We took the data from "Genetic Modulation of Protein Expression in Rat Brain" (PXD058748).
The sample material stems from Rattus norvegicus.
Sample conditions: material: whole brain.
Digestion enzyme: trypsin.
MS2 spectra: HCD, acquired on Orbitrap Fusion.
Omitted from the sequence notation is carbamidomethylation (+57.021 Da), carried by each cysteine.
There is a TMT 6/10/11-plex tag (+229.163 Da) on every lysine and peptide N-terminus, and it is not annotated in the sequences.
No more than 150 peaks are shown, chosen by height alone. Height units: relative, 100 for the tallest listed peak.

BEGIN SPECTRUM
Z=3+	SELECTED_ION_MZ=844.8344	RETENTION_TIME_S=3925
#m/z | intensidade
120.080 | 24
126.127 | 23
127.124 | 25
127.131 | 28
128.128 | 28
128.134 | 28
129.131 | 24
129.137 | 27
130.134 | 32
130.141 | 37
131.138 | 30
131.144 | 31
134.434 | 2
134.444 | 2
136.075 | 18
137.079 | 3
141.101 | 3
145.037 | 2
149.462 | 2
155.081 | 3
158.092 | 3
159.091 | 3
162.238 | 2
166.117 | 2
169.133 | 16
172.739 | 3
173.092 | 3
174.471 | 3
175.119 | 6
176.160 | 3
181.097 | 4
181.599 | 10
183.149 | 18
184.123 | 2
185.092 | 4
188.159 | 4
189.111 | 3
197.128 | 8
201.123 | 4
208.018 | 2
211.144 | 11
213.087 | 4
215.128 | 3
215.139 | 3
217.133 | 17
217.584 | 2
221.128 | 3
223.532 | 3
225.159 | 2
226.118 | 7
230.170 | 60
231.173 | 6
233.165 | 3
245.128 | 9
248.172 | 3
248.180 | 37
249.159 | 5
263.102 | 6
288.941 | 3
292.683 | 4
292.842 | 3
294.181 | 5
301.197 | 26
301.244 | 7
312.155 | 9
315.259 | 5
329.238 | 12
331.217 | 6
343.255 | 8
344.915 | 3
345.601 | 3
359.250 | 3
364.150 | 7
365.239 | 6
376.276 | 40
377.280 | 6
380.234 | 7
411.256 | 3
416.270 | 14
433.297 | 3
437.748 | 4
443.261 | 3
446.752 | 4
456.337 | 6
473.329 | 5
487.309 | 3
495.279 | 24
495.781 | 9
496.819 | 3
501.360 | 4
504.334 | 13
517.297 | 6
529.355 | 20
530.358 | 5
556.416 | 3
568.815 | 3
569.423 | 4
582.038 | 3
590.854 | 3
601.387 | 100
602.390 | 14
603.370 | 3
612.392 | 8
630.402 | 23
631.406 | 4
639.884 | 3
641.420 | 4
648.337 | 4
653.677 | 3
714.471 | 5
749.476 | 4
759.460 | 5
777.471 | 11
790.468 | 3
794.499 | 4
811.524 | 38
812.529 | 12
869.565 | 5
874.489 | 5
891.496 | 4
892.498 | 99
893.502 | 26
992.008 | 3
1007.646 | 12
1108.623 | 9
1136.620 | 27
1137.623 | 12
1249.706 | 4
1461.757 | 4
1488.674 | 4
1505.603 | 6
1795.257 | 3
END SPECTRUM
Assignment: VSITFDPFLYLPVPLPQK (prob. 0.99)
Modifications: only the fixed ones
Calculated mass: 2531.4809 Da
Precursor mass error: +0.2 ppm
Matched intensity: 78%
Bonds covered: 14 of 17
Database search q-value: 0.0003
Protein match: Ubiquitin carboxyl-terminal hydrolase 19 (Usp19, Q6J1Y9)
Position in protein: 701-718
Order not shown by the fragments: P7-F8, Y10-L11, P12-V13
Fragment annotation: 120.080 immonium F, 126.127 tag reporter, 127.124 tag reporter, 127.131 tag reporter, 128.128 tag reporter, 128.134 tag reporter, 129.131 tag reporter, 129.137 tag reporter, 130.134 tag reporter, 130.141 tag reporter, 131.138 tag reporter, 131.144 tag reporter, 136.075 immonium Y, 137.079 immonium Y M+1, 169.133 int PV-CO, 183.149 int LP-CO, 185.092 int DP-CO, 197.128 int PV, 201.123 int SI, 211.144 int LP, 213.087 int DP, 215.139 int IT, 217.133 int PF-CO, 226.118 int PQ, 230.170 cleaved tag, 231.173 cleaved tag M+1, 245.128 int PF, 263.102 int FD, 292.683 y3-NH3++, 294.181 int PVP, 301.197 y3++, 301.244 a1, 329.238 b1, 359.250 y1-NH3, 364.150 int TFD, 376.276 y1, 377.280 y1 M+1, 416.270 b2, 487.309 y2-NH3, 501.360 a3, 504.334 y2, 529.355 b3, 530.358 b3 M+1, 601.387 y3, 602.390 y3 M+1, 612.392 b4-H2O, 630.402 b4, 631.406 b4 M+1, 714.471 y4, 749.476 a5, 759.460 b5-H2O, 777.471 b5, 794.499 y5-NH3, 811.524 y5, 812.529 y5 M+1, 874.489 b6-H2O, 892.498 b6, 893.502 b6 M+1, 1007.646 y7, 1108.623 a8, 1136.620 b8, 1137.623 b8 M+1, 1249.706 b9